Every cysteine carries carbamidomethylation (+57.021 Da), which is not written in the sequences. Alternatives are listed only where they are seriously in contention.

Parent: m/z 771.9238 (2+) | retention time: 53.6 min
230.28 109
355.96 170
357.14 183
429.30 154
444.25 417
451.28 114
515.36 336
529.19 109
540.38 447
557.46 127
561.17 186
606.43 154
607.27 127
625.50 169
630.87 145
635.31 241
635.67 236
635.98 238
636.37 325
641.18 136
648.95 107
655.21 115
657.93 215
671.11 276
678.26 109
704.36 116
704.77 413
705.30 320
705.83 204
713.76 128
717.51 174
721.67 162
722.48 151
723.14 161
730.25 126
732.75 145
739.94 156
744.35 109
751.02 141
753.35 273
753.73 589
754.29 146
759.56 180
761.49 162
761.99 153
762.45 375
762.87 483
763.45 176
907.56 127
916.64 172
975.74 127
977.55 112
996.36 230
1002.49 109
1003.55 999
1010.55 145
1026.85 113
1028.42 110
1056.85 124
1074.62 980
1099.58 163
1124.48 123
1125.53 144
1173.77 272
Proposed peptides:
* IGAQVASTQTAASPLK [very likely, 90%]
Calculated mass: 1541.8413 Da; Mass error: -5.4 ppm; Share of listed intensity explained: 34%; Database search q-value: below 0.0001; Protein match: Calcium-transporting ATPase (AB1Y20_008730, A0AB34IU29); Species: Prymnesium parvum
Assigned peaks:
230.28 109 ?
355.96 170 ?
357.14 183 y3
429.30 154 ?
444.25 417 y4
451.28 114 b5-H2O
515.36 336 y5
529.19 109 ?
540.38 447 b6
557.46 127 ?
561.17 186 ?
606.43 154 ?
607.27 127 ?
625.50 169 ?
630.87 145 ?
635.31 241 ?
635.67 236 ?
635.98 238 ?
636.37 325 ?
641.18 136 ?
648.95 107 ?
655.21 115 ?
657.93 215 ?
671.11 276 ?
678.26 109 ?
704.36 116 ?
704.77 413 ?
705.30 320 ?
705.83 204 ?
713.76 128 ?
717.51 174 ?
721.67 162 ?
722.48 151 ?
723.14 161 ?
730.25 126 ?
732.75 145 ?
739.94 156 ?
744.35 109 ?
751.02 141 ?
753.35 273 ?
753.73 589 ?
754.29 146 ?
759.56 180 ?
761.49 162 ?
761.99 153 ?
762.45 375 ?
762.87 483 precursor-H2O++
763.45 176 ?
907.56 127 ?
916.64 172 y9
975.74 127 ?
977.55 112 ?
996.36 230 ?
1002.49 109 ?
1003.55 999 y10
1010.55 145 b11-H2O
1026.85 113 ?
1028.42 110 ?
1056.85 124 ?
1074.62 980 y11
1099.58 163 b12
1124.48 123 ?
1125.53 144 ?
1173.77 272 y12

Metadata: Biological source: Prymnesium parvum. Recorded for this sample: strain: 12B1; material: lyophilized cell pellet; extract: tryptic peptides (urea/SDS lysate). The peptides come from proteins digested with trypsin. The peptide ions were fragmented by CID; the mass spectrometer was Orbitrap Fusion. Fragments were measured at unit resolution, so match them within 0.5 m/z.